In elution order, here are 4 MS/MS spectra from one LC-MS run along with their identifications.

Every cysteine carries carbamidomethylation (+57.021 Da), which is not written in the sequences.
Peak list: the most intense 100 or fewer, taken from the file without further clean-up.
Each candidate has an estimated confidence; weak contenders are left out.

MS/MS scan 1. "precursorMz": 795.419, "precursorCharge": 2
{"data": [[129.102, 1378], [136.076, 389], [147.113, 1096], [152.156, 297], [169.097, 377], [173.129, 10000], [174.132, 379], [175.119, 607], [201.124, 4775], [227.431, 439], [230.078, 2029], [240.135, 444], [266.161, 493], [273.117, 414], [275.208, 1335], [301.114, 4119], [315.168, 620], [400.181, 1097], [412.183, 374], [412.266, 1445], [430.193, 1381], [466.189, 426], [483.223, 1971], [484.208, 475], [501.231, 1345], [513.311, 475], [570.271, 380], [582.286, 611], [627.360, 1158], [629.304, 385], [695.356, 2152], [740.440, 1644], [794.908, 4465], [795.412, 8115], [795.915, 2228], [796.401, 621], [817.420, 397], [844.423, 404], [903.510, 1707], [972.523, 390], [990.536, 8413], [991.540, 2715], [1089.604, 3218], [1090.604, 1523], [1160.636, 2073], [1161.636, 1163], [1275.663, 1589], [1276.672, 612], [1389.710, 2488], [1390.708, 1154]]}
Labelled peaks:
147.11	y1 +K
275.21	y2 +K
412.27	y3 +H
513.31	y4 +T
627.36	y5 +N
740.44	y6 +I
903.51	y7 +Y
990.54	y8 +S
1089.60	y9 +V
1160.64	y10 +A
1275.66	y11 +D
1389.71	y12 +N
695.36	y12++
201.12	b2 +TV
315.17	b3 +N
430.19	b4 +D
501.23	b5 +A
129.10	y1-H2O
972.52	y8-H2O
412.18	b4-H2O
483.22	b5-H2O
484.21	b5-NH3
582.29	b6-H2O
173.13	a2
795.41	p++
230.08	int ND
266.16	int HK
301.11	int NDA
400.18	int VNDA
136.08	Imm-Y
174.13	a2 iso1
795.92	p++ iso1
991.54	y8 iso1
1090.60	y9 iso1
1161.64	y10 iso1
1276.67	y11 iso1
1390.71	y12 iso1
Match: TVNDAVSYINTHKK (0.99)
Explained intensity: 89%
Cleavages seen: 12 of 13
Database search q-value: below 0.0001
Order not fixed by the main ion series: T1-V2

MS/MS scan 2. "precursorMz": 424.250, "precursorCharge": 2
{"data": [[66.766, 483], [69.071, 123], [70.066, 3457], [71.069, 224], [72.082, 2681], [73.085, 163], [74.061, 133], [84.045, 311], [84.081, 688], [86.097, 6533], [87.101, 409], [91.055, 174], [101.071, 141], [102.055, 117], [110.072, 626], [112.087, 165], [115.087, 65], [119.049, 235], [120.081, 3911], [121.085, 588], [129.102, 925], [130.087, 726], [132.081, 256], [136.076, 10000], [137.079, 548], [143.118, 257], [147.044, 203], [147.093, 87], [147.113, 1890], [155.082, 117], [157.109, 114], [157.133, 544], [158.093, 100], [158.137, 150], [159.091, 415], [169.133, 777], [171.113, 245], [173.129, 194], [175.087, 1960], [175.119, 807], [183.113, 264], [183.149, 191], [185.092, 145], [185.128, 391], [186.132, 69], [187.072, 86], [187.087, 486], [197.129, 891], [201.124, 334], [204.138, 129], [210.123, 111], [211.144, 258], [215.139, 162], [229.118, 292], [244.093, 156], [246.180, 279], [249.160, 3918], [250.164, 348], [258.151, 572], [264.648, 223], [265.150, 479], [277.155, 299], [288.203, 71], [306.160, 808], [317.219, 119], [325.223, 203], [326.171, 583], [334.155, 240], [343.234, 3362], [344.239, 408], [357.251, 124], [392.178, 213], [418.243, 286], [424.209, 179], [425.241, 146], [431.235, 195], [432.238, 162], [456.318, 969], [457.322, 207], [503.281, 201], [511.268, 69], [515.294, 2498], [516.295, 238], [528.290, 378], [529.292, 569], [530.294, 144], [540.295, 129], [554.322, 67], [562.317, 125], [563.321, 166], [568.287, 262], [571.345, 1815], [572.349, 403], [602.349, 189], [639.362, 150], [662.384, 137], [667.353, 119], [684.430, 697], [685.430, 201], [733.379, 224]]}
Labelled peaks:
147.11	y1 +K
246.18	y2 +V
343.23	y3 +P
456.32	y4 +L
571.35	y5 +D
684.43	y6 +I
277.16	b2 +YI
392.18	b3 +D
129.10	y1-H2O
130.09	y1-NH3
325.22	y3-H2O
554.32	y5-NH3
249.16	a2
169.13	int PV-CO
183.15	int LP-CO
197.13	int PV
201.12	int ID-CO
211.14	int LP
229.12	int ID
326.17	int DLP
425.24	int DLPV
70.07	Imm-P
72.08	Imm-V
84.08	Imm-K-NH3
86.10	Imm-L/I
136.08	Imm-Y
71.07	Imm-P iso1
73.09	Imm-V iso1
87.10	Imm-L/I iso1
137.08	Imm-Y iso1
250.16	a2 iso1
344.24	y3 iso1
457.32	y4 iso1
572.35	y5 iso1
685.43	y6 iso1
Match: YIDLPVK (0.99)
Explained intensity: 66%
Cleavages seen: 6 of 6
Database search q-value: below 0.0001
Order not fixed by the main ion series: none

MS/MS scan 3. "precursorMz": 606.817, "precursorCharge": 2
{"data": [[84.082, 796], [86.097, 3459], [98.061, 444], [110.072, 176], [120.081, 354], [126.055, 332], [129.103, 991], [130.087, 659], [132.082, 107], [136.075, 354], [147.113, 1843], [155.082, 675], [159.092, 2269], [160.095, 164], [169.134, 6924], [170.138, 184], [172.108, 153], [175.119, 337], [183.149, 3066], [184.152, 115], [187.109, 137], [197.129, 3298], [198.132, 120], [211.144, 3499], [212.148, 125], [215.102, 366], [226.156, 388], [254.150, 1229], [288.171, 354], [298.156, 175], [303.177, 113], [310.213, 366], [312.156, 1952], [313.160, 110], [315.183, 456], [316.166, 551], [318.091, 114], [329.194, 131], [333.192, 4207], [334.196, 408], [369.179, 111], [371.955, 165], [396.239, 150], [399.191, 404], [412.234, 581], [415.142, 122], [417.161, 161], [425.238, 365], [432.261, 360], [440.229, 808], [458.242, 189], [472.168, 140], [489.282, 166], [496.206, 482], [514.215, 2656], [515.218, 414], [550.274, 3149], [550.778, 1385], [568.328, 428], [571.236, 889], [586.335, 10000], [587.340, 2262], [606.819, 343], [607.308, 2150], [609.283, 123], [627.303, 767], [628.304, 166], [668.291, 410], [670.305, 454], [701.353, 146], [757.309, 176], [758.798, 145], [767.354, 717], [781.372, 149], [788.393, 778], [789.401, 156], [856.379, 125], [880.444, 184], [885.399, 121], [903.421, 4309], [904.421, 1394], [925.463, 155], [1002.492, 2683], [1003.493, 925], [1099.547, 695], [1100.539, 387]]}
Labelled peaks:
147.11	y1 +K
333.19	y2 +W
432.26	y3 +V
489.28	y4 +G
586.34	y5 +P
788.39	y7 +SD
903.42	y8 +D
1002.49	y9 +V
1099.55	y10 +P
550.27	y10++
211.14	b2 +LP
310.21	b3 +V
425.24	b4 +D
627.30	b6 +SD
781.37	b8 +PG
880.44	b9 +V
129.10	y1-H2O
130.09	y1-NH3
315.18	y2-H2O
316.17	y2-NH3
609.28	b6-H2O
183.15	a2
606.82	p++
155.08	int PG
169.13	int PV-CO
187.11	int VD-CO
197.13	int PV
215.10	int VD
254.15	int PGV
312.16	int PVD
318.09	int DSD
369.18	int DPGV
399.19	int PVDS
417.16	int VDSD
440.23	int PGVW
514.22	int PVDSD
84.08	Imm-K-NH3
86.10	Imm-L/I
159.09	Imm-W
160.10	Imm-W iso1
170.14	int PV-CO iso1
184.15	a2 iso1
198.13	int PV iso1
212.15	b2 iso1
313.16	int PVD iso1
334.20	y2 iso1
515.22	int PVDSD iso1
550.78	y10++ iso1
587.34	y5 iso1
628.30	b6 iso1
789.40	y7 iso1
904.42	y8 iso1
1003.49	y9 iso1
Match: LPVDSDPGVWK (0.99)
Explained intensity: 86%
Cleavages seen: 9 of 10
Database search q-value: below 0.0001
Order not fixed by the main ion series: S5-D6

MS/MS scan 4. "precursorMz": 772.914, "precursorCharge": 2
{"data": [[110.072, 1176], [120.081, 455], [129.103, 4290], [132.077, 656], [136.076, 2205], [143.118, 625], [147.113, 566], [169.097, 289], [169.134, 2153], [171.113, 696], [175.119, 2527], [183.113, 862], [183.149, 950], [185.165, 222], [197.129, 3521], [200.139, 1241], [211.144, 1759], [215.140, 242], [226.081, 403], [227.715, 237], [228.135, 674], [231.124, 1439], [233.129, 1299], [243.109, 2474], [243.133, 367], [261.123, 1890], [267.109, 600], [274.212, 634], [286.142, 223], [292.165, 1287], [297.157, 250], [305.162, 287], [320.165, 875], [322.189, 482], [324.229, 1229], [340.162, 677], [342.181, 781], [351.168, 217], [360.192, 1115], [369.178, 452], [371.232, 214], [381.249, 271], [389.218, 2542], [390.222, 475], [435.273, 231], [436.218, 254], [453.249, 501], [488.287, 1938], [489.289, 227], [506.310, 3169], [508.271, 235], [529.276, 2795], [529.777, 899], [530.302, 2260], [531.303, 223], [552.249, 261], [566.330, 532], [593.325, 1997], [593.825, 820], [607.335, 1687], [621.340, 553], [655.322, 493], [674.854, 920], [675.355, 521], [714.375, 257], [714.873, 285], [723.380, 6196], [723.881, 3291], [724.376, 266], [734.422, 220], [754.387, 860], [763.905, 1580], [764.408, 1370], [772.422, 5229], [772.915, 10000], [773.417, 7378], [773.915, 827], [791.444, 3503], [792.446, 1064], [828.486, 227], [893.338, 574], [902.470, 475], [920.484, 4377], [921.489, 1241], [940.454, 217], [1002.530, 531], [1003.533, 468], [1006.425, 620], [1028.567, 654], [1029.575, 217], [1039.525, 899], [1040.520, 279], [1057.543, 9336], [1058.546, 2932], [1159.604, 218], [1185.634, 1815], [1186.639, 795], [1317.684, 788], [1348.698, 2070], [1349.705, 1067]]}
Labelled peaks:
175.12	y1 +R
322.19	y2 +F
435.27	y3 +L
506.31	y4 +A
621.34	y5 +D
734.42	y6 +L
791.44	y7 +G
920.48	y8 +E
1057.54	y9 +H
529.28	y9++
1185.63	y10 +K
593.33	y10++
1348.70	y11 +Y
674.85	y11++
723.38	y12++ +P
197.13	b2 +VP
360.19	b3 +Y
488.29	b4 +K
754.39	b6 +HE
1039.53	b9 +GLD
305.16	y2-NH3
902.47	y8-H2O
714.38	y12-H2O++
714.87	y12-NH3++
342.18	b3-H2O
607.34	b5-H2O
369.18	b6-NH3++
169.13	a2
763.91	p-H2O++
772.92	p++
143.12	int GL-CO
171.11	int GL
233.13	int PY-CO
261.12	int PY
267.11	int HE
286.14	int GLD
292.17	int YK
389.22	int PYK
655.32	int PYKHE
110.07	Imm-H
120.08	Imm-F
136.08	Imm-Y
390.22	int PYK iso1
489.29	b4 iso1
529.78	y9++ iso1
593.83	y10++ iso1
675.36	y11++ iso1
723.88	y12++ iso1
724.38	y12++ iso2
764.41	p-H2O++ iso1
773.42	p++ iso1
773.92	p++ iso2
792.45	y7 iso1
921.49	y8 iso1
1040.52	b9 iso1
1058.55	y9 iso1
1186.64	y10 iso1
1349.71	y11 iso1
Match: VPYKHEGLDALFR (0.99)
Explained intensity: 75%
Cleavages seen: 12 of 12
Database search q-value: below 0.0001
Order not fixed by the main ion series: none

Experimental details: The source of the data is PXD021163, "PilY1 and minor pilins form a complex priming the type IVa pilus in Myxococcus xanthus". Material from Myxococcus xanthus DK 1622 was analysed. Sample details: strain: DK1622 derivative. The sample was digested using trypsin. Analysis was carried out on Q Exactive.